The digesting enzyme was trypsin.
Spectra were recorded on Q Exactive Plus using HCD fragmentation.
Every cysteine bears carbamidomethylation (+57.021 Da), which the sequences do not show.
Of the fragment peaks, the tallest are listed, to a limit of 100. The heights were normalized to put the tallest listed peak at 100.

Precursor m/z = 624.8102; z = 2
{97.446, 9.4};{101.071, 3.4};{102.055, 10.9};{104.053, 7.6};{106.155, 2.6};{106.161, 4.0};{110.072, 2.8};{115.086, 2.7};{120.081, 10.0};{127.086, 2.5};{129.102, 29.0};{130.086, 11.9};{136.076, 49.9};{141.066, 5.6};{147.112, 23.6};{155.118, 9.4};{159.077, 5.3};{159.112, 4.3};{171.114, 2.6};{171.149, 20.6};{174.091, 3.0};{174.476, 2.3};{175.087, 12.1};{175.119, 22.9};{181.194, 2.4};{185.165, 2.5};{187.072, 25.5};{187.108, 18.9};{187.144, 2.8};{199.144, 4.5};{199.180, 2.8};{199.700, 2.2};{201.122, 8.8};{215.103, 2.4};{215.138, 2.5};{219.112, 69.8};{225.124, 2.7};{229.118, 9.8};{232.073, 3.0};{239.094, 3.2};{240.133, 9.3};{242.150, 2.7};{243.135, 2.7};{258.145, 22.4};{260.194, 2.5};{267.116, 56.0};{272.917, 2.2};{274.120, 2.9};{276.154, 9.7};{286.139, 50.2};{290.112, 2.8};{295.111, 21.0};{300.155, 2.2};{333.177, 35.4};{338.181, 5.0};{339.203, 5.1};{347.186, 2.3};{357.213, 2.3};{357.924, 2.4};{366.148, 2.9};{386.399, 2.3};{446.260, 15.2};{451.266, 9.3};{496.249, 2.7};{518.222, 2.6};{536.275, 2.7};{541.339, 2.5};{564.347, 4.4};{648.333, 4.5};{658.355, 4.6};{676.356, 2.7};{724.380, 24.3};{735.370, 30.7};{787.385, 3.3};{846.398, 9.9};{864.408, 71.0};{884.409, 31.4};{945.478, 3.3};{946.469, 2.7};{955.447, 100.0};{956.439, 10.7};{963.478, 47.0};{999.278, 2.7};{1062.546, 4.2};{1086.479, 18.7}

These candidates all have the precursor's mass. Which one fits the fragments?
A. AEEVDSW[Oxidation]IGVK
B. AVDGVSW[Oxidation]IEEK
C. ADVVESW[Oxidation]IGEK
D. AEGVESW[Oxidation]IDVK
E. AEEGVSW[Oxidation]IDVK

C = ADVVESW[Oxidation]IGEK. Matched b and y ions by option: 1 for A, 5 for B, 11 for C, 3 for D and 2 for E.

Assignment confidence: 90%
Fragment matches: y1 = 147.112, y2 = 276.154, y3 = 333.177, y4 = 446.260, y5 = 648.333, y6 = 735.370, y7 = 864.408, y8 = 963.478, y9 = 1062.546, b2 = 187.072, b3 = 286.139, y1-H2O = 129.102, y1-NH3 = 130.086, y7-H2O = 846.398, b9-H2O = 955.447, a2 = 159.077, a3 = 258.145, internal IG = 171.114, internal VV-CO = 171.149, internal DV-CO = 187.108, internal VV = 199.144, internal VE-CO = 201.122, internal DV = 215.103, internal VE = 229.118, internal SW[Oxidation] = 290.112, internal IGE = 300.155, internal VESW[Oxidation] = 518.222, imm E = 102.055